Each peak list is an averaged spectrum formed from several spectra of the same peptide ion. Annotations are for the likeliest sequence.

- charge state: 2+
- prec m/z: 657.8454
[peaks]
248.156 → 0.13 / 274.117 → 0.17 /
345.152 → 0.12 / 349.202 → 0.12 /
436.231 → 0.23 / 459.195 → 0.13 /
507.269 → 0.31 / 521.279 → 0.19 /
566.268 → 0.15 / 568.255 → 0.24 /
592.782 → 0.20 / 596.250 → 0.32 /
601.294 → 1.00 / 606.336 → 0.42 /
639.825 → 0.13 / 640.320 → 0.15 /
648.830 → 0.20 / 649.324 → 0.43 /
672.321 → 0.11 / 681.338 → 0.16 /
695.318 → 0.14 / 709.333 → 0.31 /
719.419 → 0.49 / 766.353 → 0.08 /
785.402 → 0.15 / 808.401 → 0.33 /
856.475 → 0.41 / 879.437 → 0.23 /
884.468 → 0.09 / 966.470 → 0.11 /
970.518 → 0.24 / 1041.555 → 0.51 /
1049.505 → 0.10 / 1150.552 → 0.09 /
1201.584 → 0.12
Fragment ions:
  248.156 y2 +TK
  349.202 y3 +T
  436.231 y4 +S
  507.269 y5 +A
  606.336 y6 +V
  719.419 y7 +L
  856.475 y8 +H
  970.518 y9 +N
  1041.555 y10 +A
  521.279 y10^2
  1201.584 y11 +C[Carbamidomethyl]
  601.294 y11^2
  274.117 b2 +IC[Carbamidomethyl]
  345.152 b3 +A
  459.195 b4 +N
  596.250 b5 +H
  709.333 b6 +L
  808.401 b7 +V
  879.437 b8 +A
  966.470 b9 +S
  592.782 y11-NH3^2
  1049.505 b10-H2O
  1150.552 b11-H2O
  568.255 a5
  681.338 a6
  648.830 precursor-H2O^2
  649.324 precursor-NH3^2
ID: IC[Carbamidomethyl]ANHLVASTTK (prob. 0.99)
Mods: carbamidomethylation on C2 | Elemental formula: C55H95N17O18S | Calculated monoisotopic mass: 1313.6762 Da | Matched intensity: 88% | Bond coverage: 10 of 11 | Order taken from the database: T11-K12

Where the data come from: Sample source (organism): Zea mays. Fragmented by CID.